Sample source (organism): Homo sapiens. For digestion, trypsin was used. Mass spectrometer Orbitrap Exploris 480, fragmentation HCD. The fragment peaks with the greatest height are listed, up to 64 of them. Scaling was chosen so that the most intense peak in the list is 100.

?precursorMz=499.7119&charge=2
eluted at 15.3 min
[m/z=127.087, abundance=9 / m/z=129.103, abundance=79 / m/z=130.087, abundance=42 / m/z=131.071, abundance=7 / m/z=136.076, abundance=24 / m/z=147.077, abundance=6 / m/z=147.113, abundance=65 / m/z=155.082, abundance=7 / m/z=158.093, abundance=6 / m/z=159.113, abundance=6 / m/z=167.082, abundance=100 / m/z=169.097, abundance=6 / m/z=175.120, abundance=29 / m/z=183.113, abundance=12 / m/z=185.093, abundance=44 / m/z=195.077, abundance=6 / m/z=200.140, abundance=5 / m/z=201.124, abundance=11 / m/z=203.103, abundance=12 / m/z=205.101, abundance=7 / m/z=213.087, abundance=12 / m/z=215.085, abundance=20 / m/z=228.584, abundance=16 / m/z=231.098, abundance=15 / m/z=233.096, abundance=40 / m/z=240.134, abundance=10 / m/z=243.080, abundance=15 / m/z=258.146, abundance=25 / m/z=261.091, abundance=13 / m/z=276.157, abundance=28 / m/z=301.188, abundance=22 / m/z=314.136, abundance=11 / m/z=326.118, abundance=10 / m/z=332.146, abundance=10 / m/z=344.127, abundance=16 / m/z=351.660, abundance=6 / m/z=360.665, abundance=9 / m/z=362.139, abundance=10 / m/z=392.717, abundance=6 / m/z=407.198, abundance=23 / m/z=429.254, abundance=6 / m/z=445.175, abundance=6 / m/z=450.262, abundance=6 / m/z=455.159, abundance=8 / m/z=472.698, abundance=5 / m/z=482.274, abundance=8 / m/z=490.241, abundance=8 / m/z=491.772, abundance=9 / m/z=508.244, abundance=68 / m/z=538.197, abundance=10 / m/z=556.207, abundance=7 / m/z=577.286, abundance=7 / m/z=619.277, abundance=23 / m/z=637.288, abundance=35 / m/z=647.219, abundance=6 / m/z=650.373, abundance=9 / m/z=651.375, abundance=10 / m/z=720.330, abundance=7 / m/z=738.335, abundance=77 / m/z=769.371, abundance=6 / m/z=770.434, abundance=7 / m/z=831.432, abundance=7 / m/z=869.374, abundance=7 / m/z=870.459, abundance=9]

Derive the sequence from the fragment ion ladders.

Precursor m/z 499.7119 at 2+ works out to 997.409 Da neutral mass.

The y ions, taken from the C-terminus, build up from water plus a proton (19.018):
y1 147.113: +128.095 = K
y2 276.157: +129.044 = E
y3 407.198: +131.041 = M
y4 508.244: +101.046 = T
y5 637.288: +129.044 = E
y6 738.335: +101.047 = T
y7 869.374: +131.039 = M
Difference between MH+ and the last y ion: 129.04 = E

b ions read from the N-terminal end; the starting point is a proton (1.007):
b2 261.091: +260.084 = a gap consistent with E + M
b3 362.139: +101.048 = T

The peptide comes out as EMTETMEK, calculated mass 997.410 Da.

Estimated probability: 99%
Annotated peaks:
129.10 → y1-H2O
130.09 → y1-NH3
147.11 → y1
203.10 → internal-TE-CO
213.09 → internal-TE-H2O
231.10 → internal-TE
233.10 → a2
243.08 → b2-H2O
258.15 → y2-H2O
261.09 → b2
276.16 → y2
314.14 → internal-TET-H2O
332.15 → internal-TET
344.13 → b3-H2O
360.67 → y6-H2O++
362.14 → b3
407.20 → y3
508.24 → y4
619.28 → y5-H2O
637.29 → y5
720.33 → y6-H2O
738.34 → y6
869.37 → y7